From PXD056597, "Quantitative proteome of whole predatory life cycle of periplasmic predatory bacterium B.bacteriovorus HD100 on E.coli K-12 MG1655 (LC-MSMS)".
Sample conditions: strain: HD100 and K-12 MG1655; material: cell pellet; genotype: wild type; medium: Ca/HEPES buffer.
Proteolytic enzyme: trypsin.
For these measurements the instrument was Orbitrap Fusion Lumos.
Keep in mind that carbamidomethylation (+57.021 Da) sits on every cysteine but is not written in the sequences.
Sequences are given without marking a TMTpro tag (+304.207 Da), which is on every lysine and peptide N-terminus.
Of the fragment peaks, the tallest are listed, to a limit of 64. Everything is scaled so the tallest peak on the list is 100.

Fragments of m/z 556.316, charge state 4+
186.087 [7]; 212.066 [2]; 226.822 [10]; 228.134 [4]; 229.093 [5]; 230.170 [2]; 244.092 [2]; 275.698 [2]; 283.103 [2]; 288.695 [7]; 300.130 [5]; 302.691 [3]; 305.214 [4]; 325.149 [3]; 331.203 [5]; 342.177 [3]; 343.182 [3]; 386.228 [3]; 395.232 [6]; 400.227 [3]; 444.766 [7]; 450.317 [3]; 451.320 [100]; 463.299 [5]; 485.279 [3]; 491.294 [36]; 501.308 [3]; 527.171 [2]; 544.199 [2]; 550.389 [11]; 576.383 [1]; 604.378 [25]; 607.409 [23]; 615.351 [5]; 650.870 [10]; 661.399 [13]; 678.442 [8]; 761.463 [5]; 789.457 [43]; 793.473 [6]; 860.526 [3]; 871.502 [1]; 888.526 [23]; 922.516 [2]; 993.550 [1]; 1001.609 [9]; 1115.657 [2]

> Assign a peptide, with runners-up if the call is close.
WIGQVLNNAEDAGVK (confidence 0.99)

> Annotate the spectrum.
{"186.087": "internal-GQ", "228.134": "internal-QV", "229.093": "internal-NN", "244.092": "internal-DAG", "275.698": "y2(2+)", "300.130": "internal-NNA", "305.214": "whole tag", "342.177": "internal-LNN", "451.320": "y1", "463.299": "a1", "491.294": "b1", "550.389": "y2", "576.383": "a2", "604.378": "b2", "607.409": "y3", "661.399": "b3", "678.442": "y4", "761.463": "a4", "789.457": "b4", "793.473": "y5", "860.526": "a5", "871.502": "b5-NH3", "888.526": "b5", "922.516": "y6", "993.550": "y7", "1001.609": "b6", "1115.657": "b7"}

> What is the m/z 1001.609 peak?
The peak at m/z 1001.609 belongs to b6, i.e. the first 6 residues (WIGQVL), charge 1+.